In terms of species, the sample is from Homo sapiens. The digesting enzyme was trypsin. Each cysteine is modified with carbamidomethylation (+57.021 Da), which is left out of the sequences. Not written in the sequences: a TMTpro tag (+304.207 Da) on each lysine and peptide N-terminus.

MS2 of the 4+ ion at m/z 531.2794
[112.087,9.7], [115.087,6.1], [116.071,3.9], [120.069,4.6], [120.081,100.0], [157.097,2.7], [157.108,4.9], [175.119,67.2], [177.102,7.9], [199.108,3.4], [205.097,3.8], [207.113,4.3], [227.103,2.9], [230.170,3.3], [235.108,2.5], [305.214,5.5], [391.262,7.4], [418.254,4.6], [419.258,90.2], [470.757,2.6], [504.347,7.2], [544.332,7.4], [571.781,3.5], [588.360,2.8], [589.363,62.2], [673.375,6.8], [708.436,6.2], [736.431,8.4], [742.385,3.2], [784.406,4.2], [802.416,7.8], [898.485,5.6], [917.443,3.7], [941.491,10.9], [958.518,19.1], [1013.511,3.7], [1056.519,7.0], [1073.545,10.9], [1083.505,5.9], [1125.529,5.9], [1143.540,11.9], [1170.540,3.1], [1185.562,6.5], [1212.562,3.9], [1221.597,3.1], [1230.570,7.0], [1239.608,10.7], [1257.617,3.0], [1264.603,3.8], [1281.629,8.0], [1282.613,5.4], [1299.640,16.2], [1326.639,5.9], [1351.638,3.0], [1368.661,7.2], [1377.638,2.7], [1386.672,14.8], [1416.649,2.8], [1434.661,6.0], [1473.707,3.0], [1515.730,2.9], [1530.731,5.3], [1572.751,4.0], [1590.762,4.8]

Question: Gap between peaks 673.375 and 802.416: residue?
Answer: A residue mass of 129.043, that of glutamate (E), matches the observed gap of 129.041.

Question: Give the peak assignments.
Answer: 175.119 (y1) | 544.332 (y4) | 673.375 (y5) | 802.416 (y6) | 958.518 (y7) | 1073.545 (y8) | 1299.640 (y10) | 1386.672 (y11) | 1590.762 (y13) | 419.258 (b1) | 589.363 (b3) | 736.431 (b4) | 157.108 (y1-H2O) | 784.406 (y6-H2O) | 941.491 (y7-NH3) | 470.757 (y7-H2O^2) | 1056.519 (y8-NH3) | 1185.562 (y9-NH3) | 1281.629 (y10-H2O) | 1282.613 (y10-NH3) | 1368.661 (y11-H2O) | 1515.730 (y12-H2O) | 1572.751 (y13-H2O) | 391.262 (a1) | 504.347 (a2) | 708.436 (a4) | 177.102 (int. GF-CO) | 199.108 (int. PE-CO) | 205.097 (int. GF) | 207.113 (int. FS-CO) | 227.103 (int. PE) | 235.108 (int. FS) | 112.087 (immonium R-NH3) | 120.081 (immonium F) | 305.214 (whole tag)

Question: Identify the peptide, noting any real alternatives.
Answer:
* NLGFSPEDREENVRR (prob. 0.99)

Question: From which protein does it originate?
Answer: Bifunctional 3'-phosphoadenosine 5'-phosphosulfate synthase 1 (PAPSS1, O43252), residues 98 to 112.